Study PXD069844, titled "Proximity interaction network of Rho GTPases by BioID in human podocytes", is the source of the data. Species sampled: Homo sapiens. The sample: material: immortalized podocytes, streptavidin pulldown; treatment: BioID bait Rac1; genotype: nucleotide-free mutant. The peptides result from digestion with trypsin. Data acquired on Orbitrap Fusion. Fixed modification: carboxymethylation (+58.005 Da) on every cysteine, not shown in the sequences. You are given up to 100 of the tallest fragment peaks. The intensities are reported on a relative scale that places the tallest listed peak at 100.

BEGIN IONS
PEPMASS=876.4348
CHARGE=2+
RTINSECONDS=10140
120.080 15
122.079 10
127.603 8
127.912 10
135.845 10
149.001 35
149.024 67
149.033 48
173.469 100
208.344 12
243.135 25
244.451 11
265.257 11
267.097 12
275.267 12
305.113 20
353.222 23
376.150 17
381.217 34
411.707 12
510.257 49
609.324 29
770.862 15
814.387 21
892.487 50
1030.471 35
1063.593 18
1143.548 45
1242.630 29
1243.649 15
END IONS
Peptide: [Gln->pyro-Glu]-QGVLEVLSEVECHLR (0.90)
Calculated monoisotopic mass: 1750.8560 Da
Mass error: -0.5 ppm
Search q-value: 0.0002
Taxon: Homo sapiens
Measured neutral mass: 1750.855 Da
Explained peaks: a4 353.222 | b4 381.217 | b5 510.257 | b6 609.324 | y6 814.387 | y8 1030.471 | y9 1143.548 | y10 1242.630